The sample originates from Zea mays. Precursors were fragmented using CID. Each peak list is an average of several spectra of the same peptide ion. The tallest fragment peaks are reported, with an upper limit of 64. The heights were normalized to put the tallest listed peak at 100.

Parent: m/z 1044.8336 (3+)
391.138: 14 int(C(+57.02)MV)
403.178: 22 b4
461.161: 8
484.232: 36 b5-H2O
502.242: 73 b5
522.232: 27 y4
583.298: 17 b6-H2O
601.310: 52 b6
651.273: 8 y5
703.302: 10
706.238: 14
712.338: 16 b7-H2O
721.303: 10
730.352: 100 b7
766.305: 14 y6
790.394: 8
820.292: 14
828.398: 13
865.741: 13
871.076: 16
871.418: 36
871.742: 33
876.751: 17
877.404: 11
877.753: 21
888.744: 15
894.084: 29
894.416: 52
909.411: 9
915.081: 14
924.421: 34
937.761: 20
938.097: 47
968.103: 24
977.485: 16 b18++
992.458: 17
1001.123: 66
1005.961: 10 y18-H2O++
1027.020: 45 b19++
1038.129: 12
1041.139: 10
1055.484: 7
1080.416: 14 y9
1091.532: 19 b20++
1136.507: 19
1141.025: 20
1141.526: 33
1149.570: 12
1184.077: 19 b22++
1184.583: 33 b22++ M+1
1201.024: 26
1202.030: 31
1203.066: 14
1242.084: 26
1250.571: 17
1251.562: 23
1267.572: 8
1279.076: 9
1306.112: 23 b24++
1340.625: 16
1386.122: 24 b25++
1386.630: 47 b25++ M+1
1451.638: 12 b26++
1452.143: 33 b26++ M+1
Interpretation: VSDTVVEPYNATLSVHQLVENADEC(+57.02)MVL
Estimated probability: 0.90
Mods: carbamidomethylation on C25; Matched intensity: 45%; Stretches of unproven order: V1-T4, P8-L18, N21-A22, V27-L28